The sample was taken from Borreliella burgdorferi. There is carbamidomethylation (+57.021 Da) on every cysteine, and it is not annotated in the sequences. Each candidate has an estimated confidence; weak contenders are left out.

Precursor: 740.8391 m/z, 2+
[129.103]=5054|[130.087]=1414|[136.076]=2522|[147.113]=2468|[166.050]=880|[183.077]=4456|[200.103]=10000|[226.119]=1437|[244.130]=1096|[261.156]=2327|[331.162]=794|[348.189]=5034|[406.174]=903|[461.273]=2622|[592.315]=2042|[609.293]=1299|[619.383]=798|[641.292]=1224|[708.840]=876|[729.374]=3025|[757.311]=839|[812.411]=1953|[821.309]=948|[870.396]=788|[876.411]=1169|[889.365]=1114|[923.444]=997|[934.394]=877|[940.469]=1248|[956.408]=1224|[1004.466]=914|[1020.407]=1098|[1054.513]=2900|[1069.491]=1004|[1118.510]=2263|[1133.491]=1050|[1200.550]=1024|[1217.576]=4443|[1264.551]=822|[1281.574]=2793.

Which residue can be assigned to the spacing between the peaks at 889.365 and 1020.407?
Gap: 131.042 | Match: methionine (M) | Residue mass: 131.040

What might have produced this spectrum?
AQYNQM(+15.99)HMLSNK
Probability: 99%

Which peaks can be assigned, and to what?
129.103	y1-18
130.087	y1-17
136.076	Y immonium
147.113	y1
183.077	b2-17
200.103	b2
244.130	y2-17
261.156	y2
331.162	y3-17
348.189	y3
406.174	int QYN
461.273	y4
592.315	y5
609.293	y10-64^2
641.292	y10^2
708.840	precursor-64^2
729.374	y6
812.411	y7-64
876.411	y7
889.365	b7
940.469	y8-64
956.408	b8-64
1004.466	y8
1020.407	b8
1054.513	y9-64
1069.491	b9-64
1118.510	y9
1133.491	b9
1217.576	y10-64
1264.551	y10-17
1281.574	y10